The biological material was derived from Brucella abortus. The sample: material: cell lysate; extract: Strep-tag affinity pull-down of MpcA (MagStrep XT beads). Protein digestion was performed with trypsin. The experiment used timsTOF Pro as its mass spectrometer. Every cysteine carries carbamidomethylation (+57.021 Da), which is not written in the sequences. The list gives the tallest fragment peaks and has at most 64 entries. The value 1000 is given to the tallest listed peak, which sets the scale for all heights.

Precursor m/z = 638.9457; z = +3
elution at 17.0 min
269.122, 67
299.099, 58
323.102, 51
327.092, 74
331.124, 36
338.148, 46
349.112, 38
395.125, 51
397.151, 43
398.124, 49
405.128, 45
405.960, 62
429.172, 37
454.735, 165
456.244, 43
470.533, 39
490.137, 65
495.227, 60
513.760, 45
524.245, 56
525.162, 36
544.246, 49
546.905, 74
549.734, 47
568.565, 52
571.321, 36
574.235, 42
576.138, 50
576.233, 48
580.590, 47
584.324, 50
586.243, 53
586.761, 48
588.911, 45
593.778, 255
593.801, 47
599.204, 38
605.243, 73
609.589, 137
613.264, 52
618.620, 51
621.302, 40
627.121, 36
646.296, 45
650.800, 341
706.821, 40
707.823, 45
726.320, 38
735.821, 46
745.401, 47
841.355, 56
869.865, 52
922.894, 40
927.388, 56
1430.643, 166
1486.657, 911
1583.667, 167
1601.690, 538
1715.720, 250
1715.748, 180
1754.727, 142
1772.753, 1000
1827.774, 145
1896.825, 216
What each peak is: 524.25 [y4] | 454.74 [y7++] | 593.78 [y9++] | 650.80 [y10++] | 1486.66 [y12] | 1601.69 [y13] | 1715.72 [y14] | 1772.75 [y15] | 429.17 [b5] | 1583.67 [y13-H2O] | 1754.73 [y15-H2O]
Assignment: AAGNDGENYDEVRYEGR (99%)
Modified residues: none
Elemental formula: C78H115N25O32
Calculated mass: 1913.8140 Da
Explained intensity: 55%
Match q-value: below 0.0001
Order taken from the database: G6-E7, Y9-D10, E11-R13, Y14-R17